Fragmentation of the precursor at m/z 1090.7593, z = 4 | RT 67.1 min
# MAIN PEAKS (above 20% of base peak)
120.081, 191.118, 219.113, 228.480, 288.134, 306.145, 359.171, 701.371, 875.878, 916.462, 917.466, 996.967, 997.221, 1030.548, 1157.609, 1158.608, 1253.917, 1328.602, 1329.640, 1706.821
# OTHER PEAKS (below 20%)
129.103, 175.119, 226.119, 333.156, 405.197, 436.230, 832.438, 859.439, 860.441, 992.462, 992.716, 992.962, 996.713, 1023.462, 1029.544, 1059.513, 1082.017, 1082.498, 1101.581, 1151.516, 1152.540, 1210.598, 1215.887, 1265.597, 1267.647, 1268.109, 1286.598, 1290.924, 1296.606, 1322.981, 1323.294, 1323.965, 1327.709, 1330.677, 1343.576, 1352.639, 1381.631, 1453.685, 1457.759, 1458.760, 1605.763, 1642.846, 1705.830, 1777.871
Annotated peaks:
m/z 405.197: y3
m/z 1453.685: y25++
m/z 1328.602: y35+++
m/z 219.113: b2
m/z 306.145: b3
m/z 129.103: y1-H2O
m/z 1157.609: y9-H2O
m/z 1158.608: y9-NH3
m/z 288.134: b3-H2O
m/z 359.171: b4-H2O
m/z 191.118: a2
m/z 120.081: imm(F)
Call: AFSAPQNSESQAHVSGGGDDSSRPTVWYHETLEWLKEEK
Confidence: 60%
Could also be: something else (40%)
Observed mass: 4359.008 Da
Probable second peptide in the scan: FGQAATM[+15.9949]EGIGAIGGTPPAFNR, charge 2, m/z 1090.03; its peaks: y1 175.119, b3 333.156, y3 436.230, y6 701.371, y8 859.439, y9 916.462, y10 1029.544, y14 1327.709

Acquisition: Biological source: Homo sapiens. Experimental condition: strain: HEK-293T; material: nuclear extract; extract: mNeonGreen-Trap immunoprecipitation. Digestion was done with trypsin. For these measurements the instrument was Orbitrap Exploris 480 and fragmentation was done by HCD.